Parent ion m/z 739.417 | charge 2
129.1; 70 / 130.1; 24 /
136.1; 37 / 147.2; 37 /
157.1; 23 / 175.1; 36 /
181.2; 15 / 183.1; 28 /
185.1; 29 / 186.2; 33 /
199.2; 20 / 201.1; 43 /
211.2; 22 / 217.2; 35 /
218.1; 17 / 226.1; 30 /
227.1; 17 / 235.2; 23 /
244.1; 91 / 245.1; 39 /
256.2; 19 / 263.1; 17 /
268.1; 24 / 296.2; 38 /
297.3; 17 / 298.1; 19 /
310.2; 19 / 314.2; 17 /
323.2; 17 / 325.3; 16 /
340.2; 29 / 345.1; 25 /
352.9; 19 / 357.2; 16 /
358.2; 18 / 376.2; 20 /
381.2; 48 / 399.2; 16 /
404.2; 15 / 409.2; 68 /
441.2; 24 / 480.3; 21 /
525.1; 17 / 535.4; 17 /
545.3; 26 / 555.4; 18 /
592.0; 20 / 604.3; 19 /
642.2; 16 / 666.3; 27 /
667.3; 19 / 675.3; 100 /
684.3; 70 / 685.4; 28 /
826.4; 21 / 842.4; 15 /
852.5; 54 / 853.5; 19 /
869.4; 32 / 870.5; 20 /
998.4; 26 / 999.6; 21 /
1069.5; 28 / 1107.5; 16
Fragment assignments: 244.1 -> y2+, 129.1 -> y1-H2O+, 684.3 -> y6+, 409.2 -> b4+, 852.5 -> y8-NH3+, 381.2 -> a4+, 296.2 -> b3+, 147.2 -> y1+, 869.4 -> y8+, 226.1 -> y2-H2O+, 685.4 -> y6+ M+1, 1069.5 -> y10+, 666.3 -> b7+, 998.4 -> y9+, 345.1 -> y3+, 268.1 -> a3+, 999.6 -> y9+ M+1, 480.3 -> b5+, 870.5 -> y8+ M+1, 592.0 -> y11++, 853.5 -> y8-NH3+ M+1, 535.4 -> y10++
Best hit: (-17.03)-QLALAEGKPIETPK
Conf.: 99%
Modified residues: ammonia loss on the N-terminus; Elemental formula: C67H112N16O21; Explained intensity: 45%; Bond coverage: 9 of 13; Protein: Methionine--tRNA ligase, cytoplasmic (Mars1, Q68FL6); Protein positions: 884-897; Species: Mus musculus; Observed mass: 1476.819 Da

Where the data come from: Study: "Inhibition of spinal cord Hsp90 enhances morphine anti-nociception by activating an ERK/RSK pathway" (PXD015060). The sample originates from Mus musculus. Sample details: material: spinal cord lysate; extract: SDS-PAGE gel slice, in-gel trypsin digest. The mass spectrometer was Orbitrap Fusion Lumos. Fragment tolerance: 0.5 m/z.